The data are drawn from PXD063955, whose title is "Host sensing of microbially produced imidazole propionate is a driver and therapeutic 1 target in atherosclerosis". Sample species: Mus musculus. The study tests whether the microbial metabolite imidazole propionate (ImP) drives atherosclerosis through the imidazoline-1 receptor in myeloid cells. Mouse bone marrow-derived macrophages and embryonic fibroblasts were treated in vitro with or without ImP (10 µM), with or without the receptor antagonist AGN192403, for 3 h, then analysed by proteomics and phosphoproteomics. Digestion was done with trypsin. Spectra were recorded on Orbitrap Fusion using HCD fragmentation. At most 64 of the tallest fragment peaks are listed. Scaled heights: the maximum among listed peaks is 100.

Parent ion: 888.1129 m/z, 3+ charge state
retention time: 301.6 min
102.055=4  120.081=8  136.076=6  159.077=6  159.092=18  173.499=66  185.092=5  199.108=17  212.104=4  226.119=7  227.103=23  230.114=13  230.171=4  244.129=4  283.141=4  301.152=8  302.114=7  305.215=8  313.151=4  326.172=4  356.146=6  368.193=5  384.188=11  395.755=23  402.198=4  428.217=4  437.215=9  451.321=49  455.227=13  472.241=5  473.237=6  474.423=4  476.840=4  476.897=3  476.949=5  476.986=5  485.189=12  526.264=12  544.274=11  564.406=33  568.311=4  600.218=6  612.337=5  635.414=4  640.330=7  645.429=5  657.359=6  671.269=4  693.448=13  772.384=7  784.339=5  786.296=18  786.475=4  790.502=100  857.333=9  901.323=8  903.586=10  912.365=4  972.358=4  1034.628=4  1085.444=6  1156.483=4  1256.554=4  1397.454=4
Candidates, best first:
1. SAAATAALDPEEEWDAMLPELK(tmtpro)	secure
Monoisotopic mass: 2661.3168 Da; Precursor error: +0.0 ppm; Backbone bonds with an ion: 14 of 21; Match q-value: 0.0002; Organism: Mus musculus; Order not shown by the fragments: S1-A2, P10-A16
Matched peaks: 102.055 -> imm(E); 159.077 -> b2; 159.092 -> imm(W); 199.108 -> int. PE-CO; 212.104 -> b3-H2O; 226.119 -> int. AAT-H2O; 227.103 -> int. PE; 230.114 -> b3; 244.129 -> int. AAT; 283.141 -> b4-H2O; 301.152 -> b4; 302.114 -> int. WD; 305.215 -> cleaved tag; 326.172 -> int. LDP; 356.146 -> int. PEE; 384.188 -> b5-H2O; 395.755 -> y4²⁺; 402.198 -> b5; 451.321 -> y1; 455.227 -> b6-H2O; 473.237 -> b6; 485.189 -> int. PEEE; 526.264 -> b7-H2O; 544.274 -> b7; 564.406 -> y2; 657.359 -> b8; 671.269 -> int. PEEEW; 693.448 -> y3; 772.384 -> b9; 786.296 -> int. PEEEWD; 790.502 -> y4; 903.586 -> y5; 1034.628 -> y6